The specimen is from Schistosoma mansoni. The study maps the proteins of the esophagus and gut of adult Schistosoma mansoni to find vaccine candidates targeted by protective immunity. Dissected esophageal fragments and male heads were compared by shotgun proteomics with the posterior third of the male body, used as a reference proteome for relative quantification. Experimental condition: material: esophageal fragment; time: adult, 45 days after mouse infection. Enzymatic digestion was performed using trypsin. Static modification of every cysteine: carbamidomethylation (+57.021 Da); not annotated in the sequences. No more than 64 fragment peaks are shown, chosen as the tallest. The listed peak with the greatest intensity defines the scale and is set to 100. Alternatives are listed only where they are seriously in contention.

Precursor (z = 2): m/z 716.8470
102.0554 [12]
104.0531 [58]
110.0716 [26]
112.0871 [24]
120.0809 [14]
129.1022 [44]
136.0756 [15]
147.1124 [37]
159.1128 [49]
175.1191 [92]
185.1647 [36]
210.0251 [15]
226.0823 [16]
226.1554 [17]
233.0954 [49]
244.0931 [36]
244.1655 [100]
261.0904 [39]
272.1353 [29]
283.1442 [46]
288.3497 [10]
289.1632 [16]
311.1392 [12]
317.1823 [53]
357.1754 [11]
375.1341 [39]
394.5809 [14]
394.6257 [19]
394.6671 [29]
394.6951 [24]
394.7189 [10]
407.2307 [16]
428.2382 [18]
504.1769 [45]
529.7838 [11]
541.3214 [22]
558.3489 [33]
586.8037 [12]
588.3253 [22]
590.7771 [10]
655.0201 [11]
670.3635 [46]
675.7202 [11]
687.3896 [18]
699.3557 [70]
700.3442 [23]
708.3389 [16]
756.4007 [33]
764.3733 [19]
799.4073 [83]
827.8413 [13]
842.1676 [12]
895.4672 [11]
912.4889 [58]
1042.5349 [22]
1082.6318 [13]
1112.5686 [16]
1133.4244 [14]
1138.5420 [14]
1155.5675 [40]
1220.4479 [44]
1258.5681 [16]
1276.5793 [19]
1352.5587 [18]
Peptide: MENEIEEIRNR
ID confidence: firm
PTMs: none
Precursor error: +1.3 ppm
Intensity explained: 46%
Cleavages seen: 7 of 10
Peak identities:
102.0554 [12] "immonium E"
104.0531 [58] "immonium M"
110.0716 [26] "unassigned"
112.0871 [24] "immonium R-NH3"
120.0809 [14] "unassigned"
129.1022 [44] "unassigned"
136.0756 [15] "unassigned"
147.1124 [37] "unassigned"
159.1128 [49] "unassigned"
175.1191 [92] "y1"
185.1647 [36] "unassigned"
210.0251 [15] "unassigned"
226.0823 [16] "int. EN-H2O"
226.1554 [17] "unassigned"
233.0954 [49] "a2"
244.0931 [36] "int. EN"
244.1655 [100] "unassigned"
261.0904 [39] "b2"
272.1353 [29] "y2-NH3"
283.1442 [46] "unassigned"
288.3497 [10] "unassigned"
289.1632 [16] "y2"
311.1392 [12] "unassigned"
317.1823 [53] "unassigned"
357.1754 [11] "int. NEI"
375.1341 [39] "b3"
394.5809 [14] "unassigned"
394.6257 [19] "unassigned"
394.6671 [29] "unassigned"
394.6951 [24] "unassigned"
394.7189 [10] "unassigned"
407.2307 [16] "unassigned"
428.2382 [18] "y3-NH3"
504.1769 [45] "b4"
529.7838 [11] "y8(2+)"
541.3214 [22] "y4-NH3"
558.3489 [33] "y4"
586.8037 [12] "y9(2+)"
588.3253 [22] "unassigned"
590.7771 [10] "unassigned"
655.0201 [11] "unassigned"
670.3635 [46] "y5-NH3"
675.7202 [11] "unassigned"
687.3896 [18] "y5"
699.3557 [70] "unassigned"
700.3442 [23] "unassigned"
708.3389 [16] "precursor-NH3(2+)"
756.4007 [33] "unassigned"
764.3733 [19] "unassigned"
799.4073 [83] "y6-NH3"
827.8413 [13] "unassigned"
842.1676 [12] "unassigned"
895.4672 [11] "unassigned"
912.4889 [58] "y7-NH3"
1042.5349 [22] "unassigned"
1082.6318 [13] "unassigned"
1112.5686 [16] "unassigned"
1133.4244 [14] "unassigned"
1138.5420 [14] "unassigned"
1155.5675 [40] "y9-NH3"
1220.4479 [44] "unassigned"
1258.5681 [16] "b10"
1276.5793 [19] "unassigned"
1352.5587 [18] "unassigned"